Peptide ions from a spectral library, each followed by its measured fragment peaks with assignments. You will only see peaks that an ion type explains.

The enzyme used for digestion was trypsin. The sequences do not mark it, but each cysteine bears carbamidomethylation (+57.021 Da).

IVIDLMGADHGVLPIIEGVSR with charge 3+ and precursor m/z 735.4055
129.115 | 0.048 R immonium
262.149 | 0.061 y2
328.187 | 0.101 internal-VID
418.244 | 0.368 y4
441.268 | 0.053 b4
529.276 | 0.068 y5-H2O
547.291 | 0.149 y5
609.360 | 0.058 internal-PIIEGV
638.870 | 0.076 y12(2+)
660.360 | 0.213 y6
825.932 | 0.063 y16(2+)
852.489 | 0.063 y8-H2O
870.497 | 1.000 y8
939.981 | 0.101 y18(2+)
996.521 | 0.079 y19(2+)
1082.656 | 0.128 y10
1139.692 | 0.470 y11
1276.736 | 0.107 y12
1391.771 | 0.079 y13
Confidence: 99%